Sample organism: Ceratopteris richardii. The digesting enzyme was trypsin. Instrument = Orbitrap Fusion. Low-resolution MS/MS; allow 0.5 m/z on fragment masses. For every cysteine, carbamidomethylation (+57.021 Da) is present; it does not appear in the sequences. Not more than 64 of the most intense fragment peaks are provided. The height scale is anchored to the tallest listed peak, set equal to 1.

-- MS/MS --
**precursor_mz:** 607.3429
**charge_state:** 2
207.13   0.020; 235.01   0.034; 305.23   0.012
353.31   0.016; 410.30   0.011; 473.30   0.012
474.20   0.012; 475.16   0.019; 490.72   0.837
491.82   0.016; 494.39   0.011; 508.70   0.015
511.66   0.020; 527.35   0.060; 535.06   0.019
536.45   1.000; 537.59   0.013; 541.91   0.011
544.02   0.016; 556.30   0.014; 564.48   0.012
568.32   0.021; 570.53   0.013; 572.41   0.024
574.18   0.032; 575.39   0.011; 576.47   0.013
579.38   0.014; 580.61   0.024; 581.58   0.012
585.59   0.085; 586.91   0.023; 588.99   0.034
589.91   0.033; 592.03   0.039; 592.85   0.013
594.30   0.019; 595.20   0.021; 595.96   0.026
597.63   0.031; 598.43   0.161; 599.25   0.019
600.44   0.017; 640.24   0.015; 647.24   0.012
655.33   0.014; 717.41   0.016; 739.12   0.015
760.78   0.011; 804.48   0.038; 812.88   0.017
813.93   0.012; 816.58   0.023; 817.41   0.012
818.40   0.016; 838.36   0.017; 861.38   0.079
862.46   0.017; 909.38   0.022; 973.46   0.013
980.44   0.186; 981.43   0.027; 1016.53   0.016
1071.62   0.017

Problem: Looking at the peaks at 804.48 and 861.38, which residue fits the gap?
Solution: gap=56.90; residue=glycine (G); residue mass=57.02

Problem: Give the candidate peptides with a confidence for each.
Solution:
1) AAPIGTEVVASAK	confident

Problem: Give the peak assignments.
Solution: 574.18 is y6+, 804.48 is y8+ +TE, 861.38 is y9+ +G, 536.45 is y11++ +PI, 909.38 is b10+, 527.35 is y11-H2O++, 598.43 is parent-H2O++, 862.46 is y9+ iso1